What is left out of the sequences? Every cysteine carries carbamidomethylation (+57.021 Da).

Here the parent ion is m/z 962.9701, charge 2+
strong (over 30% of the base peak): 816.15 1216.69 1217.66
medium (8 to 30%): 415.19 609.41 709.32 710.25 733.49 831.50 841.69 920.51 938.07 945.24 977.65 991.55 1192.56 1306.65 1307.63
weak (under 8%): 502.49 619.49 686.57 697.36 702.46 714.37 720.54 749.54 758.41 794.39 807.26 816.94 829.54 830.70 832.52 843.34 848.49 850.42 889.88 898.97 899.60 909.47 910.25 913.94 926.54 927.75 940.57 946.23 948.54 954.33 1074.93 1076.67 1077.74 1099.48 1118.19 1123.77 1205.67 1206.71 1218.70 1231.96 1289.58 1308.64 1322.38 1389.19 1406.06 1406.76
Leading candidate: FFPDSDPKAYAQHVFR
Reliability: fairly high, 90%
Could also be: none in contention
Mods: none; Chemical formula: C91H125N23O24; Mass error: -0.6 ppm; Matched intensity: 38%; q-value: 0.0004; Source protein: Recoverin (Rcvrn, Q8VH47); Organism: Rattus norvegicus; Observed mass: 1923.926 Da; Stretches of unproven order: P3-D6, P7-K8, Y10-R16
Identified fragments: 816.15: y14++ | 1216.69: y10 | 1217.66: y10 13C | 991.55: y8 | 709.32: b6 | 920.51: y7 | 710.25: b6 13C

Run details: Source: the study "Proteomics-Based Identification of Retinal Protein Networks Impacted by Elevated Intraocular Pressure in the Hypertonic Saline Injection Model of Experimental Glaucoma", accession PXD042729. The sample was taken from Rattus norvegicus. Experimental condition: strain: Brown Norway; material: retina; health: ocular hypertension; treatment: hypertonic saline episcleral vein injection; time: 3 weeks after ocular hypertension. Digestion of the proteins employed trypsin. The instrument was LTQ Orbitrap Velos. Low-resolution MS/MS; allow 0.5 m/z on fragment masses.